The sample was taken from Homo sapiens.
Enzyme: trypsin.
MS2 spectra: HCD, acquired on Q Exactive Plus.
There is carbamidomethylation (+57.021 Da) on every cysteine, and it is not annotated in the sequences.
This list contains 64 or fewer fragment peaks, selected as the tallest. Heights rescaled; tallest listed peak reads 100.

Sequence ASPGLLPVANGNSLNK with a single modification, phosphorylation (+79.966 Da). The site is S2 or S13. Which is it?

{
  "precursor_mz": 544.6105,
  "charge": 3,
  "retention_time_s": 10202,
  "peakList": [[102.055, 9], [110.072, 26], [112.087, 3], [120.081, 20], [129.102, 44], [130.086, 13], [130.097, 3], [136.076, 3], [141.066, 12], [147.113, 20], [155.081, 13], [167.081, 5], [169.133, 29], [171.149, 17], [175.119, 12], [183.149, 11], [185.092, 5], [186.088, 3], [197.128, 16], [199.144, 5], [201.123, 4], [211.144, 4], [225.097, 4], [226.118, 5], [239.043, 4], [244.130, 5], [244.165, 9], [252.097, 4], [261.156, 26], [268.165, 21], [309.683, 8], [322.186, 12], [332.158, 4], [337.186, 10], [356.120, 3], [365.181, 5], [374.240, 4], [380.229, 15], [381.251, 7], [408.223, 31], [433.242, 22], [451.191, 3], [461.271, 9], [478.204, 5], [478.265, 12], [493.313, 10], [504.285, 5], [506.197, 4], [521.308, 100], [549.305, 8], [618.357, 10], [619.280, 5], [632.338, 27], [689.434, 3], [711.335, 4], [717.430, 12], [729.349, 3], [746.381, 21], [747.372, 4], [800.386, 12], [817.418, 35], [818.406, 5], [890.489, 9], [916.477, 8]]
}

Fits S2, not S13: y6+ at 632.338, y7+ at 746.381 and y8+ at 817.418. The modification resides on S2; written in full, AS(+79.97)PGLLPVANGNSLNK.

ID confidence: near certain
Assigned peaks:
- y1+, 147.113
- y2+, 261.156
- y3+, 374.240
- y4+, 461.271
- y6+, 632.338
- y7+, 746.381
- y8+, 817.418
- y9+, 916.477
- b2+, 239.043
- b5+, 506.197
- b6+, 619.280
- y1-H2O+, 129.102
- y1-NH3+, 130.086
- y2-NH3+, 244.130
- y7-NH3+, 729.349
- y7-NH3++, 365.181
- y8-NH3+, 800.386
- b2-H3PO4+, 141.066
- b5-H3PO4+, 408.223
- b6-H3PO4+, 521.308
- b7-H3PO4+, 618.357
- b8-H3PO4+, 717.430
- a5+, 478.204
- int. PG, 155.081
- int. PV-CO, 169.133
- int. LP-CO, 183.149
- int. AN, 186.088
- int. PV, 197.128
- int. SL, 201.123
- int. LP, 211.144
- int. PGL, 268.165
- int. PGLL, 381.251